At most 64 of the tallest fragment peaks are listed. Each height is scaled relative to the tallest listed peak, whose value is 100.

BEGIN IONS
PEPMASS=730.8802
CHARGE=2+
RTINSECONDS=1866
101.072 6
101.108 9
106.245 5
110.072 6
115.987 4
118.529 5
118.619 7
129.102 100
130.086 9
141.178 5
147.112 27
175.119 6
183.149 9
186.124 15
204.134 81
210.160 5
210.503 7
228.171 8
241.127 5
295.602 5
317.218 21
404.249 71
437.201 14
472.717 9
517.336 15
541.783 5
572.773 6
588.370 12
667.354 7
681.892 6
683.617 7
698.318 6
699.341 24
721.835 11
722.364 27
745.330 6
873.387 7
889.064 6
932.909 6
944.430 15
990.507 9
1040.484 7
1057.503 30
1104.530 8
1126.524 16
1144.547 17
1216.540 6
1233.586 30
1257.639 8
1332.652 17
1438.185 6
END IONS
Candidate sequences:
* KVENC[+57.0215]NQAISIGK | confident, 99%
Modifications: carbamidomethylation on C5; Calculated monoisotopic mass: 1459.7453 Da; Share of listed intensity explained: 81%; Bonds covered: 11 of 12; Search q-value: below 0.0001; Measured neutral mass: 1459.746 Da; Order taken from the database: C5-N6
Assignments: y1 (147.112); y2 (204.134); y3 (317.218); y4 (404.249); y5 (517.336); y6 (588.370); y9 (990.507); y10 (1104.530); y11 (1233.586); y12 (1332.652); b2 (228.171); b6 (745.330); b7 (873.387); b7++ (437.201); b8 (944.430); b8++ (472.717); b9 (1057.503); b10 (1144.547); b10++ (572.773); b11 (1257.639); y1-H2O (129.102); y1-NH3 (130.086); y2-H2O (186.124); y11-NH3 (1216.540); b2-H2O (210.160); b9-NH3 (1040.484); b10-H2O (1126.524); a1 (101.108); prec-NH3++ (722.364); immonium Q (101.072)

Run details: The sample was taken from Marchantia polymorpha. Recorded for this sample: run type: fraction series; material: thallus with rhizoids; pooled conditions: Tak-1, Tak-2, Mpfer-1, Mpmri-1; extract: strong cation exchange fractionation; fraction: SCX fraction 8. Proteins were proteolysed with trypsin. How were the spectra acquired? On Q Exactive Plus, using HCD.